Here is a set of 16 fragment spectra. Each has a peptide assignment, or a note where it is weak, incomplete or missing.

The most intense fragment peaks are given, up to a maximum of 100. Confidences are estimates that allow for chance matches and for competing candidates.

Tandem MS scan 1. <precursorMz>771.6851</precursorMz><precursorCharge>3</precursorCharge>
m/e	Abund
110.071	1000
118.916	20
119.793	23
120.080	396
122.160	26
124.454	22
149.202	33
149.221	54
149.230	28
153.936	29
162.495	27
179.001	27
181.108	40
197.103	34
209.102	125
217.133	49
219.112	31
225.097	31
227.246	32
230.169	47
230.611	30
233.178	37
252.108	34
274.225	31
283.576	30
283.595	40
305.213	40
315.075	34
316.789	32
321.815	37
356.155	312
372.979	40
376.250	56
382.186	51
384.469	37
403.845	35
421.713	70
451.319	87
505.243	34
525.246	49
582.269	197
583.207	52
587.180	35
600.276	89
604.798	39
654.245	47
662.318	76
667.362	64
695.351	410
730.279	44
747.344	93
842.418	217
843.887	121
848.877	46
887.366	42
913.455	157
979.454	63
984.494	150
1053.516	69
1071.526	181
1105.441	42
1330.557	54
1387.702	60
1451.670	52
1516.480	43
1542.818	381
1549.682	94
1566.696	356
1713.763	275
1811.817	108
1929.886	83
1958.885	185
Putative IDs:
1. [+304.2071]-AC[+45.9877]GLFAASHNEDFPFHAE, highly likely, 90%
Protein match: aldose reductase (Akr1b10, Q8BIV6)
Annotated peaks:
110.071: imm. H
120.080: imm. F
181.108: HA-28 internal
197.103: SH-28 internal
209.102: HA internal
219.112: FA internal
225.097: SH internal
252.108: HN internal
305.213: intact tag
356.155: y3
376.250: b1
382.186: PFH internal
525.246: b2
582.269: b3
600.276: y5
604.798: b9(2+)
667.362: a4
695.351: b4
747.344: y6
842.418: b5
848.877: b13-17(2+)
913.455: b6
979.454: b15(2+)
984.494: b7
1053.516: b8-18
1071.526: b8
1451.670: b11
1549.682: b12-17
1566.696: b12
1713.763: b13

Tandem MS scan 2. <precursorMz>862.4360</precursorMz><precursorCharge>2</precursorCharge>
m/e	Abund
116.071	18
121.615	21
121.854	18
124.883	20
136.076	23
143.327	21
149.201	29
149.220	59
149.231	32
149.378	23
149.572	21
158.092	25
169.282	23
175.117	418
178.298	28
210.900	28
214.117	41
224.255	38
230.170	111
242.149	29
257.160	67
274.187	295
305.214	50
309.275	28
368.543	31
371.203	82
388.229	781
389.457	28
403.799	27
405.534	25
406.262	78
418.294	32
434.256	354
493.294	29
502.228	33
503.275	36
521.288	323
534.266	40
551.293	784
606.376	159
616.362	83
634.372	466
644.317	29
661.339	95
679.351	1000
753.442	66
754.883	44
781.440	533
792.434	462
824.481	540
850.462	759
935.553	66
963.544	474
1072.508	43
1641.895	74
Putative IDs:
1. [+304.2071]-ESIFC[+45.9877]IQYNVR isolated at M+2, highly likely, 90%
Annotated peaks:
136.076: imm. Y
158.092: y1-17
175.117: y1
214.117: NV internal
242.149: IQ internal
257.160: y2-17
274.187: y2
305.214: intact tag
371.203: y3-17
388.229: y3
406.262: a1
434.256: b1
493.294: a2
503.275: b2-18
521.288: b2
534.266: y4-17
551.293: y4
606.376: a3
616.362: b3-18
634.372: b3
679.351: y5
753.442: a4
781.440: b4
792.434: y6

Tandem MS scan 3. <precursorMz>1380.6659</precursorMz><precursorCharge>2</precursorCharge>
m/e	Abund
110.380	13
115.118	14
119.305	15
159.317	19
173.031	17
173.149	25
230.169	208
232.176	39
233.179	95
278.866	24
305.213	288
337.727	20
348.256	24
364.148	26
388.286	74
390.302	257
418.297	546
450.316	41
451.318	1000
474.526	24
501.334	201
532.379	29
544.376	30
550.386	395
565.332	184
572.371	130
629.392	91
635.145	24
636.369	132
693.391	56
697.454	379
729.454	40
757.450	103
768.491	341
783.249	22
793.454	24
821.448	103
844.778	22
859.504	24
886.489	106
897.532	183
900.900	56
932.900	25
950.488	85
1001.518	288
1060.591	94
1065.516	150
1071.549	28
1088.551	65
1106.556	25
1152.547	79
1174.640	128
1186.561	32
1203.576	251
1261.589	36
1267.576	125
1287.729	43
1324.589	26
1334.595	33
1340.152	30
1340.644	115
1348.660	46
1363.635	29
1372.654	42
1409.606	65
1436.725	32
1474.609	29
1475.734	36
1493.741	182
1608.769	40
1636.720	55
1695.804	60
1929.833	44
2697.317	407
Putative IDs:
1. [+304.2071]-LM[+15.9949]AGQEDSN[+0.9840]GC[+45.9877]INYEAFVK[+304.2071], highly likely, 90%
Protein match: Myosin light chain 3 (Myl3, P09542)
Annotated peaks:
305.213: intact tag
364.148: YEA internal
390.302: a1
418.297: b1
451.318: y1
501.334: b2-64
532.379: y2-18
550.386: y2
565.332: b2
572.371: b3-64
629.392: b4-64
636.369: b3
693.391: b4
697.454: y3
757.450: b5-64
768.491: y4
793.454: a5
821.448: b5
886.489: b6-64
897.532: y5
950.488: b6
1001.518: b7-64
1060.591: y6
1065.516: b7
1088.551: b8-64
1152.547: b8
1174.640: y7
1203.576: b9-64
1267.576: b9
1287.729: y8
1324.589: b10
1348.660: parent-64(2+)
1436.725: y9
1475.734: y10-18
1493.741: y10
1608.769: y11
1636.720: b13-64
1695.804: y12

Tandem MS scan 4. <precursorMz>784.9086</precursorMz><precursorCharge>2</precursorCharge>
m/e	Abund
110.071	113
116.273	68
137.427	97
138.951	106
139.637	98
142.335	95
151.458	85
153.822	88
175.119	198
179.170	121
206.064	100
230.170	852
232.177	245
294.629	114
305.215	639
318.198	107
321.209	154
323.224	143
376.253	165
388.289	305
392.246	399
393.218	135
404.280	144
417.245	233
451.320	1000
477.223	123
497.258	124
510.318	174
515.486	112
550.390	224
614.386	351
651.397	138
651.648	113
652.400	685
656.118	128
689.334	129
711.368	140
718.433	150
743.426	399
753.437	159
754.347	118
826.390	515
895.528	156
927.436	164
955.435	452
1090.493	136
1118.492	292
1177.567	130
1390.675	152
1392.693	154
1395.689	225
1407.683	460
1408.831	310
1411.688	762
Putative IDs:
1. (tmtpro)-STW(diox)DEYK(tmtpro), highly likely, 90%
Calculated monoisotopic mass: 1567.8015 Da
Protein match: Lipoyl synthase, mitochondrial (Lias, Q99M04)
Residues the ladder does not order: T2-W3
Annotated peaks:
305.215: intact tag
392.246: b1
451.320: y1
614.386: y2
711.368: b3
743.426: y3
826.390: b4
927.436: a5
955.435: b5
1118.492: b6
1177.567: y6

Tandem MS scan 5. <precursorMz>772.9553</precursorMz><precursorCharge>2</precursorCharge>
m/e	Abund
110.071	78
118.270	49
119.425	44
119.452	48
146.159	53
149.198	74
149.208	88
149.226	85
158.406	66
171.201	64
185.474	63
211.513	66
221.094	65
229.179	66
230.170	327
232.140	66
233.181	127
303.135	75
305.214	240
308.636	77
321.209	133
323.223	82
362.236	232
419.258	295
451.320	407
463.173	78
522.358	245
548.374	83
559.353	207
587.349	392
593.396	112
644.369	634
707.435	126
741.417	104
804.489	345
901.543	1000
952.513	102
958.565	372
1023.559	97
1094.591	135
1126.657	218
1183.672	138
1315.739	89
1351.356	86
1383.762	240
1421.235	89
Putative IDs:
1. (tmtpro)-GGPAGPPGGAAK(tmtpro), almost certain, 99%
Calculated monoisotopic mass: 1543.8968 Da
Protein match: Cell cycle control protein 50A (Tmem30a, Q8VEK0)
Residues the ladder does not order: P3-A4
Annotated peaks:
305.214: intact tag
362.236: b1
419.258: b2
451.320: y1
522.358: y2
559.353: a4
587.349: b4
593.396: y3
644.369: b5
707.435: y5
741.417: b6
804.489: y6
901.543: y7
952.513: b9
958.565: y8
1023.559: b10
1094.591: b11
1126.657: y10
1183.672: y11

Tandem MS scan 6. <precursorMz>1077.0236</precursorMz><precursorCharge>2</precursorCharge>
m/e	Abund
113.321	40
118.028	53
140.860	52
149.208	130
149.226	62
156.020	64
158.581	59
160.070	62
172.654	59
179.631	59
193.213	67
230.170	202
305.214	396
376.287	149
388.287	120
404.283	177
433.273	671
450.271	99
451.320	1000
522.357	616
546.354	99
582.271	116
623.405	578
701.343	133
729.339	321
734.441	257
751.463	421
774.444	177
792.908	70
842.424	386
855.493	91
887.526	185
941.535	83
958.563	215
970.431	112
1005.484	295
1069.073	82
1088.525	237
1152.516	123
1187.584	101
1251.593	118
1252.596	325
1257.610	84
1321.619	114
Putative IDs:
1. [+304.2071]-QC[+45.9877]FLYM[+15.9949]VC[+45.9877]QTAK[+304.2071] isolated at M+2, highly likely, 90%
Protein match: Glycine N-acyltransferase-like protein Keg1 (Keg1, Q9DCY0)
Annotated peaks:
305.214: intact tag
433.273: b1
451.320: y1
522.357: y2
582.271: b2
623.405: y3
701.343: a3
729.339: b3
734.441: y4-17
751.463: y4
842.424: b4
1005.484: b5
1088.525: b6-64
1152.516: b6
1251.593: b7
1252.596: b7 iso1

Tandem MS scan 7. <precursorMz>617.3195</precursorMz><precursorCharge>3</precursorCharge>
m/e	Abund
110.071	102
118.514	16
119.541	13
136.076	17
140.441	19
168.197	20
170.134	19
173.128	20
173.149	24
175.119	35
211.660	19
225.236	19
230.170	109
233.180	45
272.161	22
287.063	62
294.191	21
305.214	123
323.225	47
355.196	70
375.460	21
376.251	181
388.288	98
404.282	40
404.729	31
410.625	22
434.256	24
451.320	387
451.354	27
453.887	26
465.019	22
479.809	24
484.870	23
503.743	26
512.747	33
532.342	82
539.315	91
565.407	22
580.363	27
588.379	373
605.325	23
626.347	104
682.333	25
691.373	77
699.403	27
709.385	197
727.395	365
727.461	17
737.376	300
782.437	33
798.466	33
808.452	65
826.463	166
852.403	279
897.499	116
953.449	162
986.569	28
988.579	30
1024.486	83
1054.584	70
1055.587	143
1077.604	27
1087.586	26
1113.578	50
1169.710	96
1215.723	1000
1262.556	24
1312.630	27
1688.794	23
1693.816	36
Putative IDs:
1. [+304.2071]-AYSTVATN[+0.9840]C[+45.9877]HK[+304.2071], highly likely, 90%
Protein match: Titin (Ttn, A2ASS6)
Annotated peaks:
110.071: imm. H
136.076: imm. Y
272.161: TVA internal
287.063: C[+45.9877]H internal
305.214: intact tag
376.251: b1
451.320: y1
503.743: y6-18(2+)
512.747: y6(2+)
539.315: b2
588.379: y2
626.347: b3
699.403: a4
709.385: b4-18
727.395: b4
737.376: y3
798.466: a5
808.452: b5-18
826.463: b5
852.403: y4
897.499: b6
953.449: y5
1024.486: y6
1113.578: b8

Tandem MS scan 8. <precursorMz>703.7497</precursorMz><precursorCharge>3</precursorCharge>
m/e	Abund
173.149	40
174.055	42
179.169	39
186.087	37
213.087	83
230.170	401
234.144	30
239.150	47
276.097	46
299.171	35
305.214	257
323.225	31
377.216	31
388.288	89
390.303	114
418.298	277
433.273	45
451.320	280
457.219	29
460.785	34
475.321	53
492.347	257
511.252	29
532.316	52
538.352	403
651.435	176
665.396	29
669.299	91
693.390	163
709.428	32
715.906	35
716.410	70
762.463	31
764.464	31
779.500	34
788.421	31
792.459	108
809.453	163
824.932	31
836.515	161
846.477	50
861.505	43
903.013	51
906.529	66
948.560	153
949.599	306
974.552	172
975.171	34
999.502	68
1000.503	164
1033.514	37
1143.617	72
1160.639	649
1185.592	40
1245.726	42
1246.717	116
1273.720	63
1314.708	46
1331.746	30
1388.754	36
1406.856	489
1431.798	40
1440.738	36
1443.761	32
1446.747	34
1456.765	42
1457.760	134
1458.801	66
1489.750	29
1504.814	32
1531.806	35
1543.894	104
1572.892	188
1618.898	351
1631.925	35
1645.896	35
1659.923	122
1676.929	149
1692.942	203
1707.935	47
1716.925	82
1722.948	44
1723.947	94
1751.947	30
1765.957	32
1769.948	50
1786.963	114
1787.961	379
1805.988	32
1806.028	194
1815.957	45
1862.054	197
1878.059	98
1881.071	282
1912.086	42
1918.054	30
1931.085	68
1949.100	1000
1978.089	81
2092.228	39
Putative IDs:
1. (tmtpro)-LGW(diox)VRPDLGQLSK(tmtpro), highly likely, 90%
Calculated monoisotopic mass: 2108.2239 Da
Protein match: NADH dehydrogenase [ubiquinone] 1 alpha subcomplex subunit 8 (Ndufa8, Q9DCJ5)
Residues the ladder does not order: P6-D7
Annotated peaks:
299.171: LGQ internal
305.214: intact tag
390.303: a1
418.298: b1
451.320: y1
475.321: b2
511.252: PDLGQ internal
538.352: y2
651.435: y3
665.396: a3
693.390: b3
762.463: y4-17
764.464: a4
779.500: y4
792.459: b4
809.453: y11-17(2+)
836.515: y5
846.477: y12(2+)
948.560: b5
949.599: y6
1143.617: b7-17
1160.639: b7
1245.726: a8
1273.720: b8
1458.801: b10

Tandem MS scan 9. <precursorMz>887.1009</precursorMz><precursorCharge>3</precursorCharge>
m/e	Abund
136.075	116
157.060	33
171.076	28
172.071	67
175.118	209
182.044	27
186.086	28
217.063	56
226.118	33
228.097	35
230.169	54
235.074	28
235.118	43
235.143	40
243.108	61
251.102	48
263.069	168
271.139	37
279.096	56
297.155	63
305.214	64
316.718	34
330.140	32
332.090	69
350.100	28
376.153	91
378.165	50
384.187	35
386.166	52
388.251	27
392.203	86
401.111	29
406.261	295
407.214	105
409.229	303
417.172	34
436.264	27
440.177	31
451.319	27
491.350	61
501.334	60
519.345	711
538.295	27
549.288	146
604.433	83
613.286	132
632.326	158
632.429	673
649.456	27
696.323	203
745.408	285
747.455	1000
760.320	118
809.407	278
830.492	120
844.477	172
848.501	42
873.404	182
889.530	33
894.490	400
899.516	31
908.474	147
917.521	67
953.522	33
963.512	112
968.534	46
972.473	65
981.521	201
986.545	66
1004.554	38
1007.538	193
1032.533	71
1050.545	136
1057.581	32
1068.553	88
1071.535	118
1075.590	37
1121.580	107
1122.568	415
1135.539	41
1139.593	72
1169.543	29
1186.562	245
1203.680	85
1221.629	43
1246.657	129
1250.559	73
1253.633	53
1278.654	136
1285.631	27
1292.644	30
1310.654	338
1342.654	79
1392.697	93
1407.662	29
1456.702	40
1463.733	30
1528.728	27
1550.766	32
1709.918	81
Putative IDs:
1. (tmtpro)-TIIDM(ox)SSANGVDYVIMGM(diox)PHR, about even, 50%
2. (tmtpro)-TIIDM(ox)SSANGVDYVIM(diox)GMPHR, about even, 40%
The fragments leave the site open.
Protein match: 2-oxoglutarate dehydrogenase complex component E1 (Ogdh, Q60597)
Annotated peaks (best match):
136.075: imm. Y
172.071: NG internal
175.118: y1
186.086: AN internal
217.063: M(ox)S-18 internal
235.074: M(ox)S internal
235.118: PH internal
243.108: ANG internal
251.102: DY-28 internal
263.069: DM(ox) internal
271.139: NGV internal
279.096: DY internal
305.214: intact tag
330.140: SANG internal
332.090: DM(ox)S-18 internal
350.100: DM(ox)S internal
376.153: IDM(ox) internal
378.165: VDY internal
386.166: NGVD internal
392.203: y3-17
406.261: b1
409.229: y3
491.350: a2
501.334: b2-18
519.345: b2
604.433: a3
632.429: b3
747.455: b4
760.320: y6
830.492: b5-64
873.404: y7
894.490: b5
917.521: b6-64
953.522: a6
963.512: b6-18
972.473: y8
981.521: b6
1004.554: b7-64
1050.545: b7-18
1068.553: b7
1075.590: b8-64
1121.580: b8-18
1135.539: y9
1139.593: b8
1246.657: b10-64
1250.559: y10
1253.633: b9
1292.644: b10-18
1310.654: b10
1392.697: b11-17

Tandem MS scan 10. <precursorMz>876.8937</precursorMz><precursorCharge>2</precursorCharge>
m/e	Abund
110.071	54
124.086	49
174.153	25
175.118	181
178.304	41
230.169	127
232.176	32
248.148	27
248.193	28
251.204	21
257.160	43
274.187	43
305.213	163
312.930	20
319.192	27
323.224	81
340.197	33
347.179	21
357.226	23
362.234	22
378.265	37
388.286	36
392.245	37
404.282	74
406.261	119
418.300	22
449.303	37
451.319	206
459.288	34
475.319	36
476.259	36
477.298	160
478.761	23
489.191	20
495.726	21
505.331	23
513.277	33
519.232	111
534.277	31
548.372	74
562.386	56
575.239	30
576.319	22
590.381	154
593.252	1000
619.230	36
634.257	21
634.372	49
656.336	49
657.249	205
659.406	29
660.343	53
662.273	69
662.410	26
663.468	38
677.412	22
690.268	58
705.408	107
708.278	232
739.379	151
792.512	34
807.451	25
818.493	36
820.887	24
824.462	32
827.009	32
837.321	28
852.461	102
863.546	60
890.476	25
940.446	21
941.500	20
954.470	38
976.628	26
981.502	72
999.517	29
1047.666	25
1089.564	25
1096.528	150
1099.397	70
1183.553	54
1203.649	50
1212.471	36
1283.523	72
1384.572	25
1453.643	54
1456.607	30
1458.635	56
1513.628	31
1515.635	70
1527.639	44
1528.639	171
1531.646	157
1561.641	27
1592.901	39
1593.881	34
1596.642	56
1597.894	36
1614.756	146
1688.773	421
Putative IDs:
1. [+304.2071]-TAIC[+45.9877]IEN[+0.9840]SC[+45.9877]M[+15.9949]VR, more likely than not, 80%
Annotated peaks:
175.118: y1
257.160: y2-17
274.187: y2
305.213: intact tag
357.226: y3-64
378.265: a1
406.261: b1
449.303: a2
459.288: b2-18
477.298: b2
562.386: a3
590.381: b3
593.252: y5-64
657.249: y5
708.278: y6-64
739.379: b4
824.462: a5
837.321: y7-64
852.461: b5
981.502: b6
1096.528: b7
1099.397: y9-64
1183.553: b8
1283.523: y11-64
1561.641: b11-17

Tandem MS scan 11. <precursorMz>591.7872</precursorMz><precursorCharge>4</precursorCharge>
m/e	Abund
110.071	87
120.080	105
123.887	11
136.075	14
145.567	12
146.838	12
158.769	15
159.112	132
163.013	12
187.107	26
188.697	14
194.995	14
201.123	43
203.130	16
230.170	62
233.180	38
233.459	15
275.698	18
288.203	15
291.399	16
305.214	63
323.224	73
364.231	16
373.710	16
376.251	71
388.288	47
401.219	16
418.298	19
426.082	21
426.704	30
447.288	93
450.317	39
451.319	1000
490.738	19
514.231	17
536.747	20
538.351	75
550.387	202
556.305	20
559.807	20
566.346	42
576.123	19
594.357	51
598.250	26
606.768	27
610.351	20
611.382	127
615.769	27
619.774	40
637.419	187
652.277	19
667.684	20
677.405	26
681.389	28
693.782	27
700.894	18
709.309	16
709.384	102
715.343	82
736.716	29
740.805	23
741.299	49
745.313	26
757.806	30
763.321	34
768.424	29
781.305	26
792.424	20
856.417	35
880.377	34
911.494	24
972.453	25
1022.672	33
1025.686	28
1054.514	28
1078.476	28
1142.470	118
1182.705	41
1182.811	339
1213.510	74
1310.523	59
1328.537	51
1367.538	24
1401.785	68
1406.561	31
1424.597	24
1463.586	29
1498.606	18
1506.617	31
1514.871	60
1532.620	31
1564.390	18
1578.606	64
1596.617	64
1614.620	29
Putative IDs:
1. (tmtpro)-AAFDM(ox)FDADGGGDISVK(tmtpro) with an aluminium ion in place of three protons (+23.958 Da) (unlocalised), highly likely, 90%
Protein match: Troponin C, skeletal muscle (Tnnc2, P20801)
Annotated peaks:
120.080: imm. F
159.112: SV-28 internal
187.107: SV internal
201.123: IS internal
275.698: y2(2+)
305.214: intact tag
376.251: b1
447.288: b2
451.319: y1
550.387: y2
594.357: b3
637.419: y3
681.389: a4
709.384: b4
792.424: b5-64
856.417: b5
1078.476: b7-64
1142.470: b7
1213.510: b8
1310.523: b9-18
1328.537: b9
1367.538: b10-18
1596.617: b13-18
1614.620: b13

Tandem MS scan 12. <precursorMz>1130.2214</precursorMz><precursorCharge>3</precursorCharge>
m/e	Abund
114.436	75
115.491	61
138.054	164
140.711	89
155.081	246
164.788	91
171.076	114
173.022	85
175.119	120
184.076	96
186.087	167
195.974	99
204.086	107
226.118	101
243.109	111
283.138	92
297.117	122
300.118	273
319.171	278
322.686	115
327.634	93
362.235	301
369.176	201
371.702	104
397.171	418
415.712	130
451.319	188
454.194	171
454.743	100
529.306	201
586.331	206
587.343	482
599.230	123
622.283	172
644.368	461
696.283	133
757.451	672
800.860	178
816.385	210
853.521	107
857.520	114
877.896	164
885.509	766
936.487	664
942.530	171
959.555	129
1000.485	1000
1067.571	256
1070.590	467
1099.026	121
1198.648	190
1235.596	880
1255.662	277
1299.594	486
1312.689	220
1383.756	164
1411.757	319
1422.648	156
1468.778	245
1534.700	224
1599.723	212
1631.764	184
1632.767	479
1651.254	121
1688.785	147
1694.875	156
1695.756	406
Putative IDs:
1. (tmtpro)-GPQGLQGQQGGVGPAGPP(ox)GEP(ox)GEP(ox)GPM(ox)GPIGSR, about even, 55%
2. (tmtpro)-GPQGLQGQQGGVGPAGPP(ox)GEP(ox)GEP(ox)GP(ox)MGPIGSR, less likely, 10%
The fragments leave the site open.
Annotated peaks (best match):
155.081: GP internal
171.076: P(ox)G internal
175.119: y1
186.087: QG internal
226.118: PQ internal
243.109: QGG internal
283.138: PQG internal
300.118: P(ox)GE internal
319.171: y3
362.235: b1
397.171: PP(ox)GE internal
415.712: y8(2+)
529.306: y5
586.331: y6
587.343: b3
599.230: P(ox)GEP(ox)GE internal
644.368: b4
757.451: b5
885.509: b6
936.487: y10-64
942.530: b7
1000.485: y10
1070.590: b8
1198.648: b9
1235.596: y13-64
1255.662: b10
1299.594: y13
1312.689: b11
1383.756: a12
1411.757: b12
1468.778: b13
1534.700: y16-64
1631.764: y17-64
1688.785: y18-64
1695.756: y17

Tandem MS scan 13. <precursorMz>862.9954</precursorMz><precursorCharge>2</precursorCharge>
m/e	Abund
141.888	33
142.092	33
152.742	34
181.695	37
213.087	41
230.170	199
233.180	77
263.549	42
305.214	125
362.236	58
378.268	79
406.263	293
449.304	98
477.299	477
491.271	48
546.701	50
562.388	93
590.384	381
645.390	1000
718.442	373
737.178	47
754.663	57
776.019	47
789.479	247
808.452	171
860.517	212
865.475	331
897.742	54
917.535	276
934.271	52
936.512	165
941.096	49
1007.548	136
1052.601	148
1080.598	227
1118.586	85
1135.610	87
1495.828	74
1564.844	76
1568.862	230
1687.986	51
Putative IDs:
1. (tmtpro)-TAIQAAGYPD(-h2o)K(tmtpro), highly likely, 90%
Calculated monoisotopic mass: 1723.9754 Da
Protein match: Beta-enolase (Eno3, P21550)
Residues the ladder does not order: P9-K11
Annotated peaks:
305.214: intact tag
378.268: a1
406.263: b1
449.304: a2
477.299: b2
562.388: a3
590.384: b3
645.390: y3
718.442: b4
789.479: b5
808.452: y4
860.517: b6
865.475: y5
917.535: b7
936.512: y6
1007.548: y7
1052.601: a8
1080.598: b8
1118.586: y8-17
1135.610: y8

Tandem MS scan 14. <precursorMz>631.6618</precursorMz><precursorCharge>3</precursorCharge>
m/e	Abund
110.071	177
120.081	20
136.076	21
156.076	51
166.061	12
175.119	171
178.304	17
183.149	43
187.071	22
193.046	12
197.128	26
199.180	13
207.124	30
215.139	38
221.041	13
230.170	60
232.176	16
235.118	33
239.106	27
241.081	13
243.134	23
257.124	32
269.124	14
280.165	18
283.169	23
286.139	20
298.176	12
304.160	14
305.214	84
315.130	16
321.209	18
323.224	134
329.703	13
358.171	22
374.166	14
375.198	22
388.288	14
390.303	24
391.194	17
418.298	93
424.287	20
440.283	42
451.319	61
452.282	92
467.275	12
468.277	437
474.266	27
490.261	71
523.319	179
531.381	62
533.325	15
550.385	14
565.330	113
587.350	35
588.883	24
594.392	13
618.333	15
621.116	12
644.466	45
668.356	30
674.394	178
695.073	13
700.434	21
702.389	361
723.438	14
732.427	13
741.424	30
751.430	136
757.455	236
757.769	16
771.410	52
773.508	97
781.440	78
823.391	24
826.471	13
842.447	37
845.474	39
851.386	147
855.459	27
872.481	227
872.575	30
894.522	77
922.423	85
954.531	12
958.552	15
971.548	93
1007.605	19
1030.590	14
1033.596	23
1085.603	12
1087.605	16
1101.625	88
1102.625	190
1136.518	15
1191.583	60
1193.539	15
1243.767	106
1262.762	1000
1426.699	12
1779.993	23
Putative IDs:
1. [+304.2071]-YPHC[+45.9877]AVN[+0.9840]GLLVAER, highly likely, 90%
Annotated peaks:
110.071: imm. H
136.076: imm. Y
175.119: y1
286.139: AVN[+0.9840] internal
304.160: y2
305.214: intact tag
358.171: y3-17
375.198: y3
440.283: a1
468.277: b1
474.266: y4
565.330: b2
587.350: y5
674.394: a3
700.434: y6
702.389: b3
757.455: y7
823.391: a4
851.386: b4
855.459: y8-17
872.481: y8
922.423: b5
954.531: y9-17
971.548: y9
1136.518: b7
1191.583: y11
1193.539: b8

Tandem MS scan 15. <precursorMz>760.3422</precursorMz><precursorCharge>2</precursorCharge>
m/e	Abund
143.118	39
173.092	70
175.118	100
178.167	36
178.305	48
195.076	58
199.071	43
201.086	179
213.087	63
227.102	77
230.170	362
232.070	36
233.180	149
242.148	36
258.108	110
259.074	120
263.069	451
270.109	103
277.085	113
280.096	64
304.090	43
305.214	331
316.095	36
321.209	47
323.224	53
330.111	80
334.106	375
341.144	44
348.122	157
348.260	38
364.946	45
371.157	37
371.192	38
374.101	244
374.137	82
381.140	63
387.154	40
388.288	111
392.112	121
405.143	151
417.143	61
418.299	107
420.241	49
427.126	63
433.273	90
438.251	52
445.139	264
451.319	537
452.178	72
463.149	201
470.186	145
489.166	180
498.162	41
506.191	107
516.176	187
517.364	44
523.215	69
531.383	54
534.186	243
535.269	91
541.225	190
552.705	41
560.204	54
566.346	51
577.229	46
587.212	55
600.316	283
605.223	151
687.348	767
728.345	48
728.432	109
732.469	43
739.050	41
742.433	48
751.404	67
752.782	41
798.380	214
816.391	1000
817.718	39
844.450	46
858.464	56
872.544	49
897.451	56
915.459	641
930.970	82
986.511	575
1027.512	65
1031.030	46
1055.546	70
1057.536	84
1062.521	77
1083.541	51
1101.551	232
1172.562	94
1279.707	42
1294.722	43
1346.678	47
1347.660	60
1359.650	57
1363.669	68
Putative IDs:
1. AEM[+15.9949]DAAVESC[+45.9877]K[+304.2071], highly likely, 90%
Protein match: Methylmalonate-semialdehyde/malonate-semialdehyde dehydrogenase [acylating], mitochondrial (Aldh6a1, Q9EQ20)
Annotated peaks:
173.092: a2
201.086: b2
242.148: AAV internal
258.108: DAA internal
259.074: EM[+15.9949]-18 internal
263.069: M[+15.9949]D internal
277.085: EM[+15.9949] internal
305.214: intact tag
330.111: b3-18
334.106: M[+15.9949]DA internal
348.122: b3
371.192: AAVE internal
374.101: EM[+15.9949]D-18 internal
392.112: EM[+15.9949]D internal
405.143: M[+15.9949]DAA internal
445.139: b4-18
451.319: y1
463.149: b4
470.186: b5-64
506.191: a5
516.176: b5-18
534.186: b5
541.225: b6-64
577.229: a6
587.212: b6-18
600.316: y2
605.223: b6
687.348: y3
728.345: parent-64(2+)
798.380: y4-18
816.391: y4
897.451: y5-18
915.459: y5
1057.536: y7
1172.562: y8

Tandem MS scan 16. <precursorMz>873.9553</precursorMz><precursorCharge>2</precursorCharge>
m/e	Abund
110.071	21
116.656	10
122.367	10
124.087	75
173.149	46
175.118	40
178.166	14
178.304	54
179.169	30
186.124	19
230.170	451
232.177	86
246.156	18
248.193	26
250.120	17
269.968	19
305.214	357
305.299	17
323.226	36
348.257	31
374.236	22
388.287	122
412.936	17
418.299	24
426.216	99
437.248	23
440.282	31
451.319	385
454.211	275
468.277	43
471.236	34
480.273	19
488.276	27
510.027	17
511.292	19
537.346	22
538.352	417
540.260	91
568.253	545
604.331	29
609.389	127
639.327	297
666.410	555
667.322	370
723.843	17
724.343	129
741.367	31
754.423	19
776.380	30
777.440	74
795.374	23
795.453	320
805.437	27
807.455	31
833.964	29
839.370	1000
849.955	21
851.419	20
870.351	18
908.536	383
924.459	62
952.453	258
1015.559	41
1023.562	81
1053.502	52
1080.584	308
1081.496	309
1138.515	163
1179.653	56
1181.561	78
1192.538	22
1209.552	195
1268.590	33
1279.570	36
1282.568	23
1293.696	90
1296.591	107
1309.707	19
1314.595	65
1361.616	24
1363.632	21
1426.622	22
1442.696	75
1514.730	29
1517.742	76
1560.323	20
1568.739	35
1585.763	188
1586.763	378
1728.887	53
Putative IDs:
1. [+304.2071]-C[+45.9877]NVGDIEGASK[+304.2071], highly likely, 90%
Protein match: Leucine-rich PPR motif-containing protein, mitochondrial (Lrpprc, Q6PB66)
Annotated peaks:
305.214: intact tag
426.216: a1
451.319: y1
454.211: b1
538.352: y2
540.260: a2
568.253: b2
609.389: y3
639.327: a3
666.410: y4
667.322: b3
724.343: b4
777.440: y5-18
795.453: y5
839.370: b5
908.536: y6
924.459: a6
952.453: b6
1023.562: y7
1053.502: a7
1080.584: y8
1081.496: b7
1138.515: b8
1179.653: y9
1181.561: a9
1192.538: b9-17
1209.552: b9
1268.590: a10
1279.570: b10-17
1293.696: y10
1296.591: b10

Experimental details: Sample origin: Mus musculus. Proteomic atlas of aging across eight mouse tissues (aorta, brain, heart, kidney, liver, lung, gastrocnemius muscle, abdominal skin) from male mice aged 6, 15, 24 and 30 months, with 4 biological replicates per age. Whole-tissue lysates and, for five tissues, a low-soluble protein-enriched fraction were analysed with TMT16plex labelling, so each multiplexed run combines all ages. Digestion of the proteins employed trypsin. Which instrument? Orbitrap Fusion Lumos.